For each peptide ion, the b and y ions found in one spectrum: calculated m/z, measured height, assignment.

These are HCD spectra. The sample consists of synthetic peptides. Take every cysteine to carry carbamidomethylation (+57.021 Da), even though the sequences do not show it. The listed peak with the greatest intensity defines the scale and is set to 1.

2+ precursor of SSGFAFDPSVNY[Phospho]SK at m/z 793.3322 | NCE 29
[147.11 0.010] [y1] [175.07 0.040] [b2] [232.09 0.090] [b3] [234.14 0.050] [y2] [379.16 0.080] [b4] [437.69 0.040] [y7^2+] [450.20 0.130] [b5] [477.17 0.040] [y3]
[591.22 0.140] [y4] [597.27 0.020] [b6] [690.29 0.020] [y5] [712.29 0.080] [b7] [777.32 0.080] [y6] [874.37 1.000] [y7] [989.40 0.330] [y8] [1136.47 0.380] [y9]
[1207.50 0.270] [y10]

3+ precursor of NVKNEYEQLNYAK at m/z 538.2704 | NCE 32
[147.11 0.274] [y1] [214.12 0.294] [b2] [218.15 0.451] [y2] [293.15 0.039] [b5^2+] [304.67 0.020] [y5^2+] [342.21 0.059] [b3] [374.68 0.039] [b6^2+] [381.21 0.431] [y3]
[456.26 0.098] [b4] [495.26 0.843] [y4] [503.24 0.039] [b8^2+] [585.30 1.000] [b5] [608.34 1.000] [y5] [636.30 0.059] [y10^2+] [700.35 0.353] [y11^2+] [736.40 0.745] [y6]
[748.36 0.274] [b6] [749.88 0.020] [y12^2+] [865.44 0.490] [y7] [877.41 0.118] [b7] [1005.46 0.059] [b8] [1028.50 0.078] [y8] [1157.55 0.039] [y9] [1271.59 0.059] [y10]

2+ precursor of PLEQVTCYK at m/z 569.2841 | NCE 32
[147.11 0.240] [y1] [211.14 0.480] [b2] [310.18 0.190] [y2] [340.19 0.190] [b3] [468.25 0.160] [b4] [470.21 0.240] [y3] [567.31 0.060] [b5] [571.25 0.480] [y4]
[670.32 0.300] [y5] [798.38 0.290] [y6] [927.42 1.000] [y7] [1040.51 0.550] [y8]

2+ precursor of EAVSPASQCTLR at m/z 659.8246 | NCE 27
[175.12 0.030] [y1] [201.09 0.310] [b2] [288.20 0.010] [y2] [300.16 0.160] [b3] [387.19 0.110] [b4] [389.25 0.020] [y3] [466.73 0.810] [y8^2+] [510.25 0.450] [y9^2+]
[549.28 0.060] [y4] [559.78 0.030] [y10^2+] [642.31 0.020] [b7] [677.34 0.060] [y5] [764.37 0.180] [y6] [835.41 0.110] [y7] [932.46 1.000] [y8] [1019.49 0.540] [y9]
[1118.56 0.070] [y10]

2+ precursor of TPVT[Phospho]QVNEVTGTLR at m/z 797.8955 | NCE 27
[175.12 0.200] [y1] [199.11 0.210] [b2] [288.20 0.050] [y2] [298.18 0.300] [b3] [389.25 0.070] [y3] [446.27 0.130] [y4] [479.19 0.070] [b4] [547.32 0.400] [y5]
[607.25 0.120] [b5] [706.32 0.260] [b6] [747.37 0.460] [y13^2+] [775.43 0.170] [y7] [820.36 0.070] [b7] [889.47 1.000] [y8] [988.54 0.570] [y9] [1048.47 0.070] [b9]
[1116.60 0.340] [y10] [1297.61 0.200] [y11]

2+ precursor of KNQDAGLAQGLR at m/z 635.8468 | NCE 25
[175.12 0.250] [y1] [243.15 0.250] [b2] [345.22 0.150] [y3] [371.20 0.100] [b3] [473.28 0.150] [y4] [486.23 0.400] [b4] [544.32 0.250] [y5] [557.27 0.075] [b5]
[571.80 0.350] [y11^2+] [657.40 0.100] [y6] [714.43 0.575] [y7] [727.37 0.175] [b7] [785.46 0.825] [y8] [798.41 0.100] [b8] [900.49 0.625] [y9] [1028.55 0.725] [y10]
[1142.59 1.000] [y11]

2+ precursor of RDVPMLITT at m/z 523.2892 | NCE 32
[120.07 0.140] [y1] [221.11 0.320] [y2] [234.63 0.030] [b4^2+] [272.14 0.030] [b2] [356.69 0.030] [b6^2+] [371.20 0.070] [b3] [463.76 0.090] [b8^2+] [468.26 0.010] [b4]
[599.30 0.450] [b5] [712.38 1.000] [b6] [825.47 0.560] [b7] [926.51 0.050] [b8]

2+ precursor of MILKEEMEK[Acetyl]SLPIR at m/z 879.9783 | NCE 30
[175.12 0.120] [y1] [245.13 0.490] [b2] [358.22 0.130] [b3] [385.26 0.500] [y3] [498.34 0.060] [y4] [585.37 0.230] [y5] [615.35 0.160] [b5] [701.37 0.600] [y11^2+]
[744.40 0.130] [b6] [755.48 0.240] [y6] [757.92 0.750] [y12^2+] [814.46 0.100] [y13^2+] [884.52 0.230] [y7] [1015.56 0.300] [y8] [1144.60 0.610] [y9] [1174.58 0.050] [b9]
[1273.65 1.000] [y10] [1401.74 0.430] [y11] [1514.82 0.260] [y12]